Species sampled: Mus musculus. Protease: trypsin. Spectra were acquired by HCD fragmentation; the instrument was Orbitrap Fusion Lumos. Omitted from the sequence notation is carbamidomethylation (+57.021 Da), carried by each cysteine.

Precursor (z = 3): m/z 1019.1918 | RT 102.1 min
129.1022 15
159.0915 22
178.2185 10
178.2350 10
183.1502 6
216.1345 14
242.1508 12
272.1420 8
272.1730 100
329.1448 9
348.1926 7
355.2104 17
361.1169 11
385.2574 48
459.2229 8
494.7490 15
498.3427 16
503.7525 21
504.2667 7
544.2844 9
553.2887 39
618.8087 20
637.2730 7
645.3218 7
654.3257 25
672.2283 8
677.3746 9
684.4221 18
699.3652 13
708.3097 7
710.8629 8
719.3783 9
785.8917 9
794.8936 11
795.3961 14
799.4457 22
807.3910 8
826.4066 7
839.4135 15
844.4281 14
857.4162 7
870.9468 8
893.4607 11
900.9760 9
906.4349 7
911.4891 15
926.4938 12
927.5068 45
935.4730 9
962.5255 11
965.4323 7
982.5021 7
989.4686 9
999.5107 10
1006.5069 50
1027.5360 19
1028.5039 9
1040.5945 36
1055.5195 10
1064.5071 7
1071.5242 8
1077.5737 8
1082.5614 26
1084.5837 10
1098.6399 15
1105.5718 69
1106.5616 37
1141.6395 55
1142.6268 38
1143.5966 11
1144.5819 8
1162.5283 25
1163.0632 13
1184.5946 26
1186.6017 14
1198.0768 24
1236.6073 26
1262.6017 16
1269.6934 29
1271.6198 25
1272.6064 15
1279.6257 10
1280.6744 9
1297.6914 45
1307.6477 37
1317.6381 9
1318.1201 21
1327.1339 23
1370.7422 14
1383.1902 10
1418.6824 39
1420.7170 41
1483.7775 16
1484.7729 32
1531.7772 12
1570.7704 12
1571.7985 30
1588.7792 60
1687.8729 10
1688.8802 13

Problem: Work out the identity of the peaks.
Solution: y(2)+ +PR (272.17) | y(3)+ +L (385.26) | y(4)+ +L (498.34) | y(5)+ +W (684.42) | y(6)+ +D (799.45) | y(7)+ +Q (927.51) | y(8)+ +L (1040.59) | y(9)+ +T (1141.64) | y(10)+ +Q (1269.69) | y(11)+ +T (1370.74) | y(23)++ (1420.72) | y(24)++ +K (1484.77) | b(2)+ +SK (216.13) | b(8)+ (911.49) | b(9)+ +C (1071.52) | b(10)+ +L (1184.59) | b(11)+ +L (1297.69) | b(12)+ +W (1483.78) | b(13)+ +S (1570.77) | b(13)++ (785.89) | b(21)++ (1279.63) | y(11)-NH3++ (677.37) | y(14)-H2O++ (870.95) | b(8)-H2O+ (893.46) | b(11)-NH3+ (1280.67) | b(22)-H2O++ (1327.13) | imm W (159.09)

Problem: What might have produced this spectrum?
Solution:
#1 SKPLEDQLCLLWSDTQTLQDWLLPR | 99%
Looks chimeric with: TDLRFQSSAVMALQEACEAYLVGLFEDTNLCAIHAK/4 at m/z 1018.75, with y(3)+ (355.21) | y(6)+ (699.37) | y(8)+ (926.49) | y(9)+ (1027.54) | b(10)+ (1105.57) | b(11)+ (1236.61) | b(12)+ (1307.65) | y(12)+ (1418.68) | y(14)+ (1588.78)